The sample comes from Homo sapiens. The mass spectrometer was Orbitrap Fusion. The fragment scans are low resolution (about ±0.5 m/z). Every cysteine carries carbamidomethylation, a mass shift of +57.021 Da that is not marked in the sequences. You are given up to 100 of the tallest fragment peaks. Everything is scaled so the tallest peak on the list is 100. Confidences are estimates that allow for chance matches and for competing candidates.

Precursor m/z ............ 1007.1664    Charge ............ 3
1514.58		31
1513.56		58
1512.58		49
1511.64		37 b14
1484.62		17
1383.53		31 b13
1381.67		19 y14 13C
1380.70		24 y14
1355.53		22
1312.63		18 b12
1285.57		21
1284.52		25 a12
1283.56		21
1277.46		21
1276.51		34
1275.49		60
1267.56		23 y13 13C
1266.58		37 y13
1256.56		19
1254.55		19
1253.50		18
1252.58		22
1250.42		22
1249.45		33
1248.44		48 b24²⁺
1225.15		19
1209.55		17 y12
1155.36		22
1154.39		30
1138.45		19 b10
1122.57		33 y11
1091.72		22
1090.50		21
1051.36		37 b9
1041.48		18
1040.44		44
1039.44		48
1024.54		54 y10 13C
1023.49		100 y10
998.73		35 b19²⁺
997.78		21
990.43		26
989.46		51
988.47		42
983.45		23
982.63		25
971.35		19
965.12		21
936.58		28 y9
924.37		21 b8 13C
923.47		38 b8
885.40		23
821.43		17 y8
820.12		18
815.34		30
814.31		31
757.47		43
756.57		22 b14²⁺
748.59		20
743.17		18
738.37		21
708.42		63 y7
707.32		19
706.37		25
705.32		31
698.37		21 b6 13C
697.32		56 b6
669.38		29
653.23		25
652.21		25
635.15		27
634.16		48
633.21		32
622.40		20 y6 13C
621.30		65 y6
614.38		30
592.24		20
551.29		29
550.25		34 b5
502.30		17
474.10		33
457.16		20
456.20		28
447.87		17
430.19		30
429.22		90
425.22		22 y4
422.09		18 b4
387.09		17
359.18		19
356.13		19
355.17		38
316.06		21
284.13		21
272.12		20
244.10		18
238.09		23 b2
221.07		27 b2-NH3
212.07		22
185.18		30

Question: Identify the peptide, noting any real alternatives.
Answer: AR[+10.0083]PSQFPEQSSSAQQNGSVSDISPVQAAK[+8.0142]
Confidence in the match: 0.99

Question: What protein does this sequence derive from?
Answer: Kinesin-like protein KIF2A (KIF2A, O00139), residues 118 to 146.

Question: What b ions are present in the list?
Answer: b2, b4, b5, b6, b8, b9, b10, b12, b13, b14, b19 and b24.

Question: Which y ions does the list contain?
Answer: y4, y6, y7, y8, y9, y10, y11, y12, y13 and y14.

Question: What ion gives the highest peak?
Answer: Ion: y10. m/z: 1023.49. Corresponds to the last 10 residues (SDISPVQAAK), charge 1+.